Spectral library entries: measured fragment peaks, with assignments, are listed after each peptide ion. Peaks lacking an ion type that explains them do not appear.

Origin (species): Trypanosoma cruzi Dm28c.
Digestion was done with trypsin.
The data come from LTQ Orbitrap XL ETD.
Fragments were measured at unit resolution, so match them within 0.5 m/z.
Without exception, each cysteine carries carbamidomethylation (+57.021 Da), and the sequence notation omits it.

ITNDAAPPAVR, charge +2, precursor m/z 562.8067
215.1  3 = b2
301.0  3 = a3
442.2  3 = y4
444.1  9 = b4
487.2  4 = a5
497.3  8 = y10-H2O 2+ or b5-H2O
498.2  9 = b5-NH3
515.2  12 = b5
539.3  100 = y5
540.3  19 = y5 13C
568.2  9 = b6-H2O
569.2  10 = b6-NH3
586.2  21 = b6
587.2  6 = b6 13C
610.3  45 = y6
611.3  13 = y6 13C
681.4  21 = y7
682.4  6 = y7 13C
796.4  7 = y8
797.3  3 = y8 13C
910.4  11 = y9
911.4  5 = y9 13C
Assignment confidence: 99%